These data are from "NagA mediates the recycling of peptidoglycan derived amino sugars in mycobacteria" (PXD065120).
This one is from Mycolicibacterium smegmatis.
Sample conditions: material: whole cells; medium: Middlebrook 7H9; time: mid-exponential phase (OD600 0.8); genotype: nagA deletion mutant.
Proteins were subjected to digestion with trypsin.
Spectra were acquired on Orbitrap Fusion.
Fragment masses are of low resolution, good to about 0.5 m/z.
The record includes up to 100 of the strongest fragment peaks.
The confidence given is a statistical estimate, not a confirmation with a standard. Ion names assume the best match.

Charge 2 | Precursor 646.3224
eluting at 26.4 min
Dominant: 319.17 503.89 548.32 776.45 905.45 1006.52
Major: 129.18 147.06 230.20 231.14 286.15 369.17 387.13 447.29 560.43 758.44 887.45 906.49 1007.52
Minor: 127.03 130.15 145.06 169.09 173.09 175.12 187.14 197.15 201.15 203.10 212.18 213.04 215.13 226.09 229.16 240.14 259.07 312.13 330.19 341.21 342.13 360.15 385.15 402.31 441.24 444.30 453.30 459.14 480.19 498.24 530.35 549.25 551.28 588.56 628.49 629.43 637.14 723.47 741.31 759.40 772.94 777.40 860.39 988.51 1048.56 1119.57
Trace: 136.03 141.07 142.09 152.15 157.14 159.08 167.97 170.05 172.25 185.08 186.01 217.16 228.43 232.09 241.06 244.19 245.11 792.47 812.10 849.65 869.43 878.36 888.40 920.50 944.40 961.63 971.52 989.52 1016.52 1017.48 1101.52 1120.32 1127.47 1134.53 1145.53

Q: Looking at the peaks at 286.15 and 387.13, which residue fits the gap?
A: Observed 100.98, residue mass 101.05, matched to threonine (T).

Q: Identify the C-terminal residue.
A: Lysine, K.

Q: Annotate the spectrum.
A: 147.06 = y1 +K; 319.17 = y3 +GD; 447.29 = y4 +K; 548.32 = y5 +T; 776.45 = y7 +EV; 905.45 = y8 +E; 453.30 = y8++; 1006.52 = y9 +T; 503.89 = y9++; 1119.57 = y10 +L; 560.43 = y10++; 173.09 = b2 +GD; 286.15 = b3 +L; 387.13 = b4 +T; 1145.53 = b11; 129.18 = y1-H2O; 244.19 = y2-H2O; 245.11 = y2-NH3; 530.35 = y5-H2O; 758.44 = y7-H2O; 887.45 = y8-H2O; 988.51 = y9-H2O; 1101.52 = y10-H2O; 369.17 = b4-H2O; 498.24 = b5-H2O; 1127.47 = b11-H2O; 145.06 = a2; 549.25 = y5 isotope; 777.40 = y7 isotope; 906.49 = y8 isotope; 1007.52 = y9 isotope

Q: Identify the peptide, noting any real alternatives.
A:
1) GDLTEEVTKGDK [99%]

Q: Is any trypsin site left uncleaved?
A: Cleavage did not occur after K9; the total is 1.

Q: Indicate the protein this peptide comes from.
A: Malate synthase G (glcB, I7FMS9), residues 299 to 310.

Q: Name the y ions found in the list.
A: y1, y3, y4, y5, y7, y8, y9 and y10.